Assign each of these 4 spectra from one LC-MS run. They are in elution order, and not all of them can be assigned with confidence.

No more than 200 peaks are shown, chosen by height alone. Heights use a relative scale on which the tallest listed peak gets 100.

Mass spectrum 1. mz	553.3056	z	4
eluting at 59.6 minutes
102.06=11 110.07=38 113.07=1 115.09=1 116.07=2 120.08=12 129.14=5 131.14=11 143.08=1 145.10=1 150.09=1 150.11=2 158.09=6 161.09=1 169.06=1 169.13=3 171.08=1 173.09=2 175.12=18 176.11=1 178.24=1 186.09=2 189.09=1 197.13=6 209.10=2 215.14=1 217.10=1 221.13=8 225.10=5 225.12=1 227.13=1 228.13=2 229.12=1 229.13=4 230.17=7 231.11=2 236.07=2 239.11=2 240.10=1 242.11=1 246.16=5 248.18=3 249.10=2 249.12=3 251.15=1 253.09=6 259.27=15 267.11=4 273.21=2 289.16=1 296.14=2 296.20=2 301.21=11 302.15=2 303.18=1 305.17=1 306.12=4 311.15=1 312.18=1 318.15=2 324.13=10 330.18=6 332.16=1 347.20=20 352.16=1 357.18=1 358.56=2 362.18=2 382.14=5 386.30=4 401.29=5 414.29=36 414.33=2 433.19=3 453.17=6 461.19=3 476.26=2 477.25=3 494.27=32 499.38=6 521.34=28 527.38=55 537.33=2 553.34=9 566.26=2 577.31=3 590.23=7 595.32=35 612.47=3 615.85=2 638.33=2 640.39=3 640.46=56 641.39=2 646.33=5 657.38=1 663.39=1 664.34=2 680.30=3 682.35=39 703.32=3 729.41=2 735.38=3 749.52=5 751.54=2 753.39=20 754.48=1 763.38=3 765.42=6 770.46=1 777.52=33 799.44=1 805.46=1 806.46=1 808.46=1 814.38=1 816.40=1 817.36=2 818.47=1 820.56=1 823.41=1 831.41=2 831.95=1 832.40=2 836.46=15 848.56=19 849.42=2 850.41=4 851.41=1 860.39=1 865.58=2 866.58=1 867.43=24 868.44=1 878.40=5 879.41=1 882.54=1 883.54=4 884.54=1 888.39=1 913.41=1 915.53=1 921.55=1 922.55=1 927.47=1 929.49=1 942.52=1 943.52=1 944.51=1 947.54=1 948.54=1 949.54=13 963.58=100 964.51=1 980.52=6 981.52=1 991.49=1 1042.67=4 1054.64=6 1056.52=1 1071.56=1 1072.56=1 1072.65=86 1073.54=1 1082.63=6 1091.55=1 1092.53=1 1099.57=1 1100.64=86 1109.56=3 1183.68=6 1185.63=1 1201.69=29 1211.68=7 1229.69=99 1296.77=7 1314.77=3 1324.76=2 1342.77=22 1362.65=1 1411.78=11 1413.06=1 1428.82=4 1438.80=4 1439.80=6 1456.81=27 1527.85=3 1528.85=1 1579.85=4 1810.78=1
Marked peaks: y1 175.12; y2 246.16; y3 347.20; y4 494.27; y5 595.32; y6 682.35; y7 753.39; y8 867.43; y9 980.52; y10 1109.56; b1 301.21; b2 414.29; b3 527.38; b4 640.46; b5 777.52; b6 848.56; b7 963.58; b8 1100.64; b9 1229.69; b10 1342.77; b11 1456.81; b12 1527.85; y1-NH3 158.09; y2-NH3 229.13; y3-NH3 330.18; y4-H2O 476.26; y4-NH3 477.25; y5-H2O 577.31; y5-H2O++ 289.16; y6-H2O 664.34; y7-H2O 735.38; y8-H2O 849.42; y8-NH3 850.41; y10-H2O 1091.55; y10-NH3 1092.53; b8-H2O 1082.63; b9-H2O 1211.68; b10-H2O 1324.76; b11-H2O 1438.80; a1 273.21; a2 386.30; a3 499.38; a4 612.47; a5 749.52; a6 820.56; a8 1072.65; a9 1201.69; a10 1314.77; a11 1428.82; int(TA-CO) 145.10; int(ST-CO) 161.09; int(ST-H2O) 171.08; int(TA) 173.09; int(NA) 186.09; int(ST) 189.09; int(HA) 209.10; int(TF-CO) 221.13; int(DH-CO) 225.10; int(LN) 228.13; int(TF-H2O) 231.11; int(HE-CO) 239.11; int(HE-H2O) 249.10; int(TF) 249.12; int(LH) 251.15; int(DH) 253.09; int(HE) 267.11; int(HAD) 324.13; int(ELN) 357.18; int(DHE) 382.14; int(ADHE) 453.17; int(HADH) 461.19; imm E 102.06; imm H 110.07; imm F 120.08; intact tag 230.17; tag reporter 129.14; tag reporter 131.14; y8-NH3 M+1 851.41; y8 M+1 868.44; y9 M+1 981.52; b11-H2O M+1 1439.80; b12 M+1 1528.85
Peptide: (+229.16)-ALILHADHELNASTFTAR selected as M+1
Posterior probability: 0.99
Could also be: none in contention
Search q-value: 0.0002 | Taxon: Bacillus subtilis | Stretches of unproven order: none

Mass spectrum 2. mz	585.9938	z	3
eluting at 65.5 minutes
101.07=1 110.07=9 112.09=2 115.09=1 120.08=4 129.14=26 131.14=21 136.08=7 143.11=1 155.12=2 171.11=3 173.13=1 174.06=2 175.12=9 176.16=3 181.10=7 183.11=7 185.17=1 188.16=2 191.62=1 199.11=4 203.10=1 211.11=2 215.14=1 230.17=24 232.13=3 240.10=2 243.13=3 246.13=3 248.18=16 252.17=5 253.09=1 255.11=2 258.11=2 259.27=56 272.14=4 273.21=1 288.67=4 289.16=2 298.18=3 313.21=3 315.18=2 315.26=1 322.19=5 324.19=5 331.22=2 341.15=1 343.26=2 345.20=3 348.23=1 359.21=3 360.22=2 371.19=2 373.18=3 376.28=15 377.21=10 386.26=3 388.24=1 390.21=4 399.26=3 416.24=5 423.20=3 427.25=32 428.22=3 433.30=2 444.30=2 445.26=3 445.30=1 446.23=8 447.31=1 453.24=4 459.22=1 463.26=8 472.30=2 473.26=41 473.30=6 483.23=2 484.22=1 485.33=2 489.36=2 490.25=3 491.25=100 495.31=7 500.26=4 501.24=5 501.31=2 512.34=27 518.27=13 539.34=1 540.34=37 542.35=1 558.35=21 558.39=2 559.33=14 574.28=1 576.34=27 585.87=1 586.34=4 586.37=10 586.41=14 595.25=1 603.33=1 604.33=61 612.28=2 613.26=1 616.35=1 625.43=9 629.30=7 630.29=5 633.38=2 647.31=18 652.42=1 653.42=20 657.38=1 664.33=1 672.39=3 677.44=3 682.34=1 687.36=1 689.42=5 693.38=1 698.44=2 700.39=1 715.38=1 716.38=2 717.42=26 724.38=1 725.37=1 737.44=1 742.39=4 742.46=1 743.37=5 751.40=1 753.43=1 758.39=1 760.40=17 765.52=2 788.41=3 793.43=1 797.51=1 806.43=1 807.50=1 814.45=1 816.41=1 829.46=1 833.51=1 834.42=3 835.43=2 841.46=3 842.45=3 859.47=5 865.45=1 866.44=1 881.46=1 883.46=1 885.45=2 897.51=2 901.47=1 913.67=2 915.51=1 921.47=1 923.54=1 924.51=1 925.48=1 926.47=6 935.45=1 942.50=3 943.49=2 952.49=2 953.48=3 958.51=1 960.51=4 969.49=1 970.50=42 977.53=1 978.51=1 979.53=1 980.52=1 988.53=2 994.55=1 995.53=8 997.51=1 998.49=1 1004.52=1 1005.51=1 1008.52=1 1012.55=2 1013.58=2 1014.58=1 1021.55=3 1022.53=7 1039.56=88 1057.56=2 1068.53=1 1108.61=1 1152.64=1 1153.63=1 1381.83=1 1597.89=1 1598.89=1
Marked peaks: y1 175.12; y2 289.16; y3 390.21; y4 518.27; y5 647.31; y6 760.40; y7 859.47; y8 942.50; y9 1039.56; y10 1152.64; b1 377.21; b2 491.25; b3 604.33; b4 717.42; b6 897.51; y2-NH3 272.14; y3-NH3 373.18; y4-H2O 500.26; y4-NH3 501.24; y5-H2O 629.30; y5-NH3 630.29; y6-H2O 742.39; y6-NH3 743.37; y7-H2O 841.46; y7-NH3 842.45; y8-NH3 925.48; y9-H2O 1021.55; y9-NH3 1022.53; b2-CH4SO 427.25; b3-CH4SO 540.34; b4-CH4SO 653.42; b4-NH3 700.39; b6-CH4SO 833.51; a2 463.26; a3 576.34; a4 689.42; int(T(-18.01)V-CO) 155.12; int(PT(-18.01)) 181.10; int(T(-18.01)V) 183.11; int(IE-CO) 215.14; int(EQ-H2O) 240.10; int(IE) 243.13; int(EQ) 258.11; int(IEQ) 371.19; imm Q 101.07; imm R-NH3 112.09; intact tag 230.17; tag reporter 129.14; tag reporter 131.14
Peptide: (+229.16)-M(+15.99)NLIPT(-18.01)VIEQTNR
Posterior probability: 0.75
Could also be: none in contention

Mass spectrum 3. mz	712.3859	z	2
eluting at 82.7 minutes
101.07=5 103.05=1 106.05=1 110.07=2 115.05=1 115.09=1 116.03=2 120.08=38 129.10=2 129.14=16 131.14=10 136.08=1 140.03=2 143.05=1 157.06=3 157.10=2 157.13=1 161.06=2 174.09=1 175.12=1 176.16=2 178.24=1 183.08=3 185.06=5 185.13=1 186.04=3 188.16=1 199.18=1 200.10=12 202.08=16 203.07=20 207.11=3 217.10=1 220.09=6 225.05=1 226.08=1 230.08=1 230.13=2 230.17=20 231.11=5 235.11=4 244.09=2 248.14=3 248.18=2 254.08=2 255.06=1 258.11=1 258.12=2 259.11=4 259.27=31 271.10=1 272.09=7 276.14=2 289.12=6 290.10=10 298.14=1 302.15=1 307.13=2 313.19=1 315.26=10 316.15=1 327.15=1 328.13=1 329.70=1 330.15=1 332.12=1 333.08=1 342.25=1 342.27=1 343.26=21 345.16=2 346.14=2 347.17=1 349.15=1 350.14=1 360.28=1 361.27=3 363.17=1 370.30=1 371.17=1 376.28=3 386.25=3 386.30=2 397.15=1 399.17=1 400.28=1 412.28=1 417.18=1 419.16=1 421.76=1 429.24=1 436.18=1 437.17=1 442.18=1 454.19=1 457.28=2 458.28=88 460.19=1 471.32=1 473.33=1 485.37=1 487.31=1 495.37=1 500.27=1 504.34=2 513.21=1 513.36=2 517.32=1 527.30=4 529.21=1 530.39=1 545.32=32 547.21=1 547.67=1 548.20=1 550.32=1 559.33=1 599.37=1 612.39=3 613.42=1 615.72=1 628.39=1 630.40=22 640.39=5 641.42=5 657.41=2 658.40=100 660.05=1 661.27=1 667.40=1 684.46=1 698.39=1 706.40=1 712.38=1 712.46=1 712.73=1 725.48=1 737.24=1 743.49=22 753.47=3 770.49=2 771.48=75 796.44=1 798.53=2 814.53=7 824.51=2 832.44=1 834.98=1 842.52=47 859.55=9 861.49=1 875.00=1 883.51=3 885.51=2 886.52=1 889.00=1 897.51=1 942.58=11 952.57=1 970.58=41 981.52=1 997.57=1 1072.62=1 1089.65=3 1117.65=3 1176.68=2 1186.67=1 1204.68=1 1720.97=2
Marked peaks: y1 106.05; y2 220.09; y3 307.13; y4 454.19; b1 343.26; b2 458.28; b3 545.32; b4 658.40; b5 771.48; b6 842.52; b7 970.58; b8 1117.65; b9 1204.68; y2-H2O 202.08; y2-NH3 203.07; y3-H2O 289.12; y3-NH3 290.10; y4-H2O 436.18; y4-NH3 437.17; b3-H2O 527.30; b4-H2O 640.39; b5-H2O 753.47; b6-H2O 824.51; b7-H2O 952.57; b9-H2O 1186.67; a1 315.26; a3 517.32; a4 630.40; a5 743.49; a6 814.53; a7 942.58; a8 1089.65; a9 1176.68; p++ 712.38; int(IA-CO) 157.13; int(IA) 185.13; int(AQ) 200.10; int(FS-CO) 207.11; int(FS-H2O) 217.10; int(FS) 235.11; int(QF-CO) 248.14; int(QF) 276.14; int(N(+0.98)SL-H2O) 298.14; int(IAQ) 313.19; int(N(+0.98)SL) 316.15; int(QFS-H2O) 345.16; int(AQF) 347.17; int(FSN) 349.15; int(QFS) 363.17; int(N(+0.98)SLI) 429.24; imm Q 101.07; imm F 120.08; intact tag 230.17; tag reporter 129.14; tag reporter 131.14
Peptide: (+229.16)-IN(+0.98)SLIAQFSNS
Posterior probability: 0.99
Could also be: none in contention
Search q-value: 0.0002 | Taxon: Bacillus subtilis | Stretches of unproven order: none

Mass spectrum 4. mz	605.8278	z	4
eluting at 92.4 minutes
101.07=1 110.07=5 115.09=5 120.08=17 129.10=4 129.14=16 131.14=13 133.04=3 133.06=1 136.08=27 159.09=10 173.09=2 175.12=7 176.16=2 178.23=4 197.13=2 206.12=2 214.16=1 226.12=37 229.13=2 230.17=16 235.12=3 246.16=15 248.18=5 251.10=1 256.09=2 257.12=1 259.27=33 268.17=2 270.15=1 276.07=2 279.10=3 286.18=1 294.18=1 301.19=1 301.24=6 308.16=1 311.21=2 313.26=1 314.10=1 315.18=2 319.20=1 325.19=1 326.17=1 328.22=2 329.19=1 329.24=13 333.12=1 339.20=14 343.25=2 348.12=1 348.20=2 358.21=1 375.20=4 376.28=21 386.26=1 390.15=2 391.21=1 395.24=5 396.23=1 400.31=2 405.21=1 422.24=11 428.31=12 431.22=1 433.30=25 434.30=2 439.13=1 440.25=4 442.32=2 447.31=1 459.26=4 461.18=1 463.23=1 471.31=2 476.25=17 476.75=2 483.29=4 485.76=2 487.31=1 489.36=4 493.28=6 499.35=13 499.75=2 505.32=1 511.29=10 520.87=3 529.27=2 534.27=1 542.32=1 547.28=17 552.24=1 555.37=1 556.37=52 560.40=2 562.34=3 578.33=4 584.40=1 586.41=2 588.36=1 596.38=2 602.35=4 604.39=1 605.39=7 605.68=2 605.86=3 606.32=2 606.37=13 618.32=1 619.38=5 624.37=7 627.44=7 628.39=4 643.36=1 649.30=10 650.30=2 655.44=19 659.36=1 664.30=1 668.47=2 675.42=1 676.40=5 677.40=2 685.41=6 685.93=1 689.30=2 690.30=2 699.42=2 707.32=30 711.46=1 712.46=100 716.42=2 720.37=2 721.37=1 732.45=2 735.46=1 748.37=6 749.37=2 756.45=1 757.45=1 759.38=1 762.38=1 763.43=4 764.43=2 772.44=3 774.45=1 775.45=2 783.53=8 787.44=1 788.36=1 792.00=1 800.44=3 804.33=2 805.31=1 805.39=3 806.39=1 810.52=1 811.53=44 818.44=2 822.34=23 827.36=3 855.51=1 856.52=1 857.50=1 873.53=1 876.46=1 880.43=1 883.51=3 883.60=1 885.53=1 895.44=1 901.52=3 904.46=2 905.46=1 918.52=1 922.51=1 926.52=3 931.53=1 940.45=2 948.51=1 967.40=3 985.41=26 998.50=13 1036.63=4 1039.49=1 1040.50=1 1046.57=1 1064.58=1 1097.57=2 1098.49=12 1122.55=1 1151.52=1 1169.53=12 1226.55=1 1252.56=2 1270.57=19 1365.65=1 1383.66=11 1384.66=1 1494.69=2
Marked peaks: y1 175.12; y2 246.16; y3 375.20; y4 476.25; y5 547.28; y6 707.32; y7 822.34; y8 985.41; y9 1098.49; y10 1169.53; y11 1270.57; y12 1383.66; b1 329.24; b2 428.31; b3 499.35; b4 556.37; b5 655.44; b6 712.46; b7 811.53; y2-NH3 229.13; y5-H2O 529.27; y6-H2O 689.30; y7-H2O 804.33; y7-NH3 805.31; y8-H2O 967.40; y10-H2O 1151.52; y11-H2O 1252.56; y12-H2O 1365.65; y13-NH3 1494.69; a1 301.24; a2 400.31; a5 627.44; a7 783.53; int(TA) 173.09; int(VP) 197.13; int(PQ) 226.12; int(YD-CO) 251.10; int(ITA-H2O) 268.17; int(DC(+57.02)) 276.07; int(YD) 279.10; int(ITA) 286.18; int(VPQ) 325.19; int(C(+57.02)AT) 333.12; int(PQI) 339.20; int(YDC(+57.02)) 439.13; int(PQIT) 440.25; int(PQITA) 511.29; int(PQITAI) 624.37; imm Q 101.07; imm C(cam) 133.04; imm Y 136.08; intact tag 230.17; tag reporter 129.14; tag reporter 131.14; y12 M+1 1384.66
Peptide: (+229.16)-VVAGVGVPQITAIYDC(+57.02)ATEAR selected as M+1
Posterior probability: 0.99
Could also be: none in contention
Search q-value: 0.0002 | Taxon: Bacillus subtilis | Stretches of unproven order: P8-Q9

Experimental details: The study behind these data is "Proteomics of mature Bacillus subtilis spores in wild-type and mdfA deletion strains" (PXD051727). Species of origin: Bacillus subtilis PY79. Experimental condition: strain: PY79; material: mature spores; extract: high pH reversed-phase peptide fraction; fraction: 5. Proteins were proteolysed with trypsin. Acquired on Orbitrap Fusion.